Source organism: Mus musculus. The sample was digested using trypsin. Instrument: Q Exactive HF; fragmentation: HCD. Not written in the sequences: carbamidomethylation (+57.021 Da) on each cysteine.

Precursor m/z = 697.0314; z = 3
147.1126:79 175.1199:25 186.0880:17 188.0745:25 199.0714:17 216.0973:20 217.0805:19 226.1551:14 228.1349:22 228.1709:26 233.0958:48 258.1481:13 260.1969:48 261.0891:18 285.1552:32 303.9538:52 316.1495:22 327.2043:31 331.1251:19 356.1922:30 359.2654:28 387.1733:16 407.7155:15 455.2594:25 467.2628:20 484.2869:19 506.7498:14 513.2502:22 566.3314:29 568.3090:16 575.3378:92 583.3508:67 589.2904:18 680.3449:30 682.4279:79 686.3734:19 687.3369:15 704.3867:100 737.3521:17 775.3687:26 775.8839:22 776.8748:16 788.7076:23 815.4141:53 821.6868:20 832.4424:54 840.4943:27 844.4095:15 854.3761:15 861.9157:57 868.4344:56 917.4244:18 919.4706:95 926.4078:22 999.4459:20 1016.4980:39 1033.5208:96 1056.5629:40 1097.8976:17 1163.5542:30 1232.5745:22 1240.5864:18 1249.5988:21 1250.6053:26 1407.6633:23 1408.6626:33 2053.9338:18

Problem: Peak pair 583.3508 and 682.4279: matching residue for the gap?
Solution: Gap: 99.0771 | Match: valine (V) | Residue mass: 99.0684

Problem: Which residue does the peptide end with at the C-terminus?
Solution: K, lysine.

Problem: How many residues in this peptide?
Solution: The peptide is 20 residues long.

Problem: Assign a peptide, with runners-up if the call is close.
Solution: VKAVNAVGTSENSQESEVIK, 99%

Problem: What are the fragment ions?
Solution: {"147.1126": "y1 +K", "260.1969": "y2 +I", "359.2654": "y3 +V", "575.3378": "y5 +SE", "704.3867": "y6 +E", "832.4424": "y7 +Q", "919.4706": "y8 +S", "1033.5208": "y9 +N", "1249.5988": "y11 +SE", "1407.6633": "y13 +GT", "228.1709": "b2 +VK", "583.3508": "b6", "682.4279": "b7 +V", "840.4943": "b9 +GT", "1056.5629": "b11 +SE", "686.3734": "y6-H2O", "815.4141": "y7-NH3", "407.7155": "y7-H2O^2+", "1016.4980": "y9-NH3", "1232.5745": "y11-NH3", "566.3314": "b6-NH3", "455.2594": "b10-H2O^2+", "186.0880": "internal NA", "199.0714": "internal SE-H2O", "216.0973": "internal SQ", "217.0805": "internal SE", "228.1349": "internal AVG", "285.1552": "internal AVN", "316.1495": "internal SEV", "331.1251": "internal SEN", "356.1922": "internal AVNA", "1250.6053": "y11 isotope", "1408.6626": "y13 isotope"}

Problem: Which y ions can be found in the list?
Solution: y1, y2, y3, y5, y6, y7, y8, y9, y11 and y13.

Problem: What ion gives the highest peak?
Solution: The identity of the m/z 704.3867 peak is y6: the last 6 residues (ESEVIK), charge 1+.